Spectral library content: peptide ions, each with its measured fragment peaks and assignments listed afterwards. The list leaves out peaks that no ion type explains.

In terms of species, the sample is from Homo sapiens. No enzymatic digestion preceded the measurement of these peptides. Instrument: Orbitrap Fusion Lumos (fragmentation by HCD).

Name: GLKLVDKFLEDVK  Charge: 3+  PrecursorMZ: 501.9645
[120.081,25.6] = immonium F
[129.102,100.0] = y1-H2O
[130.086,8.8] = y1-NH3
[143.118,25.7] = a2
[147.113,16.9] = y1
[171.112,4.3] = b2
[216.134,3.3] = internal-DK-CO
[228.170,3.5] = y2-H2O
[233.165,6.5] = internal-FL-CO
[242.186,3.8] = internal-LK
[244.129,3.5] = internal-DK
[246.181,38.3] = y2
[261.160,3.9] = internal-FL
[276.170,1.8] = internal-KF
[358.161,4.4] = internal-LED
[361.208,5.6] = y3
[394.280,5.7] = b4-H2O
[412.291,10.7] = b4
[456.281,3.5] = internal-KLVD
[490.248,7.5] = y4
[505.230,5.1] = internal-FLED
[511.360,5.5] = b5
[546.801,3.4] = y9 2+
[603.337,23.5] = y5
[626.387,7.2] = b6
[629.854,7.2] = b11 2+
[667.390,7.8] = y11 2+
[750.401,18.0] = y6
[878.498,3.0] = y7
[993.521,7.7] = y8
[1092.590,3.2] = y9
Match confidence: near certain, 99%

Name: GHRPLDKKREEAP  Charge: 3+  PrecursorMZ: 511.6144
[110.071,12.9] = immonium H
[116.070,88.6] = y1
[187.107,5.5] = y2
[195.088,4.5] = b2
[338.679,3.6] = b6 2+
[351.188,10.4] = b3
[402.727,3.9] = b7 2+
[420.731,3.6] = y7-NH3 2+
[429.246,39.3] = y7 2+
[482.268,3.9] = internal-RPLD
[505.610,10.5] = parent-H2O 3+
[669.877,10.1] = y11 2+
[673.868,37.9] = b11 2+
[676.352,69.4] = b6
[700.387,3.5] = b12-H2O 2+
[709.385,100.0] = b12 2+
[729.388,9.6] = y6
[804.447,4.6] = b7
Match confidence: near certain, 99%